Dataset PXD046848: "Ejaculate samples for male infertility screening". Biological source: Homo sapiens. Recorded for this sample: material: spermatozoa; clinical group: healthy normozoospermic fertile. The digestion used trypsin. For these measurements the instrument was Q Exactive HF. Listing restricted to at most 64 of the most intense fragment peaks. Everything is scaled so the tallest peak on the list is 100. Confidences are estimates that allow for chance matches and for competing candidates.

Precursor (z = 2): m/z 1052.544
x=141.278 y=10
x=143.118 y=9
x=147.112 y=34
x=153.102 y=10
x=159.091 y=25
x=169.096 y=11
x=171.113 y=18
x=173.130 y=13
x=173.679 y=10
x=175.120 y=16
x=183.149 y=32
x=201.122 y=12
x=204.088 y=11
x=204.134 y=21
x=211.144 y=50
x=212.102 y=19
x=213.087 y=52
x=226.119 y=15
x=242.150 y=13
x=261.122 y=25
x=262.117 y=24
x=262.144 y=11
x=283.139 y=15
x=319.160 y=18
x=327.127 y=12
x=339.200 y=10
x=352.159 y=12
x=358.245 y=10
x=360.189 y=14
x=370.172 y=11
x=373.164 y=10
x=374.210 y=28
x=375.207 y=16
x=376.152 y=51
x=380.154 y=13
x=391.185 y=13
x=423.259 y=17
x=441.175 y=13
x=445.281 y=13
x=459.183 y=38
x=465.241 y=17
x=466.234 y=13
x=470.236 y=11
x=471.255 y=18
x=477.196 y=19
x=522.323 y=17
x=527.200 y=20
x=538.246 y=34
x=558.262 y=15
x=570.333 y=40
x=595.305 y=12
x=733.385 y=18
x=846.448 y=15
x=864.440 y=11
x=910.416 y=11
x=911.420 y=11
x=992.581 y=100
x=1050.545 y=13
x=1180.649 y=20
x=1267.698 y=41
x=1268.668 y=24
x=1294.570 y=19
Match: FNPDYTVSSTPPYLVYLK
Conf.: 85%
Mods: none
Chemical formula: C101H146N20O29
Monoisotopic mass: 2103.0565 Da
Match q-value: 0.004
Taxon: Homo sapiens
Neutral mass: 2103.073 Da
Peptide ends: one end was not made by the enzyme
Order not fixed by the main ion series: F1-N2, P3-V7, S9-T10, P11-L14, Y16-L17
Annotation:
y1: 147.112
y3: 423.259
y4: 522.323
y8: 992.581
y10: 1180.649
y11: 1267.698
b2: 262.117
y15-H2O 2+: 864.440
int NPD: 327.127
int PDY: 376.152
int PPYL: 471.255
int PDYT: 477.196
int PPYLVY: 733.385